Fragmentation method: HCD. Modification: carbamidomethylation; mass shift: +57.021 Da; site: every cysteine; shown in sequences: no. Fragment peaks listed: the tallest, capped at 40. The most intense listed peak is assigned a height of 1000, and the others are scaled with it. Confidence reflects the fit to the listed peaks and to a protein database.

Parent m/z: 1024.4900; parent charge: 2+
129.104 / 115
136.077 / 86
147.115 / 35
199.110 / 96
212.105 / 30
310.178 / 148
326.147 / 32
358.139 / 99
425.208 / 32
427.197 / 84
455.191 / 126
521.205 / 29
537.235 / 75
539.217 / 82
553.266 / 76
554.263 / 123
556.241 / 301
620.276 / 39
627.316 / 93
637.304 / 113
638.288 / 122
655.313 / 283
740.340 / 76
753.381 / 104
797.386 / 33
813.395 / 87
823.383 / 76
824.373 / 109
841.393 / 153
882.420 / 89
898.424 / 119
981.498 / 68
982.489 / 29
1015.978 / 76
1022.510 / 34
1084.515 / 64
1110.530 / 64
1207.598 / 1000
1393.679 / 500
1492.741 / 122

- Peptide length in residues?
  It has 17 residues.

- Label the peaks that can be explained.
  y1 (147.115), y2 (310.178), y3 (425.208), y4 (553.266), y6 (753.381), y7 (882.420), y8 (981.498), y9 (1110.530), y10 (1207.598), y11 (1393.679), y12 (1492.741), b2 (199.110), b4 (427.197), b5 (556.241), b6 (655.313), b7 (841.393), y1-H2O (129.104), b5-NH3 (539.217), b6-H2O (637.304), b6-NH3 (638.288), b7-H2O (823.383), b7-NH3 (824.373), a6 (627.316), a7 (813.395), precursor-NH3^2+ (1015.978), PN internal (212.105), PNN internal (326.147), NNE internal (358.139), PNNE internal (455.191), PNNEV internal (554.263), PNNEVW internal (740.340), imm Y (136.077)

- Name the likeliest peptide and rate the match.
  TPNNEVWPEVESLQDYK
Conf.: 0.99
Competing matches: none

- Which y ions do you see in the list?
  y1, y2, y3, y4, y6, y7, y8, y9, y10, y11 and y12.

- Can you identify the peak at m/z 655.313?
  Identity of m/z 655.313: b6 - the first 6 residues (TPNNEV), charge 1+.